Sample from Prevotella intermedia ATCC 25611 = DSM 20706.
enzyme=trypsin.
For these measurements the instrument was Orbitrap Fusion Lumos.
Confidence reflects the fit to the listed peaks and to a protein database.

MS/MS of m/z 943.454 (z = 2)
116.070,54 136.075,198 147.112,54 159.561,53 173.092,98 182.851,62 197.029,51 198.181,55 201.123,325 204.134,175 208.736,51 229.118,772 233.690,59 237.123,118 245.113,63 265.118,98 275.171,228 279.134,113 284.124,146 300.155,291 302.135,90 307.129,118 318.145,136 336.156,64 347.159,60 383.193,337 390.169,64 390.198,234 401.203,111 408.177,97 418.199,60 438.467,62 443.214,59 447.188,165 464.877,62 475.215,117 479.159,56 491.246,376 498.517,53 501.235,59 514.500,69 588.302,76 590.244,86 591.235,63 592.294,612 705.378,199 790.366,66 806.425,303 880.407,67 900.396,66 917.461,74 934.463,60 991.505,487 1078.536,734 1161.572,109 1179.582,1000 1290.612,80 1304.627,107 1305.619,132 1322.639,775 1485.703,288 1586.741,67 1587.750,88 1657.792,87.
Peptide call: VEATYE[+14.0157]TSGQTLTTDAGK - probable
Explained intensity: 84% | Bonds covered: 15 of 17 | Precursor neutral mass: 1884.893 Da | Order taken from the database: V1-E2, G9-Q10
Annotation: imm(Y) = 136.075, y1+ = 147.112, internal-AT = 173.092, a2+ = 201.123, y2+ = 204.134, b2+ = 229.118, internal-TY-CO = 237.123, internal-E[+14.0157]T = 245.113, internal-TY = 265.118, y3+ = 275.171, internal-YE[+14.0157]-CO = 279.134, internal-EAT-H2O = 284.124, b3+ = 300.155, internal-EAT = 302.135, internal-YE[+14.0157] = 307.129, internal-ATY-H2O = 318.145, internal-ATY = 336.156, b4-H2O+ = 383.193, y4+ = 390.198, b4+ = 401.203, internal-TYE[+14.0157] = 408.177, y5+ = 491.246, y6+ = 592.294, y7+ = 705.378, b7-H2O+ = 790.366, y8+ = 806.425, y9-NH3+ = 917.461, y10+ = 991.505, y11+ = 1078.536, y12-H2O+ = 1161.572, y12+ = 1179.582, y13-H2O+ = 1304.627, y13-NH3+ = 1305.619, y13+ = 1322.639, y14+ = 1485.703, y15+ = 1586.741, y15+ 13C = 1587.750, y16+ = 1657.792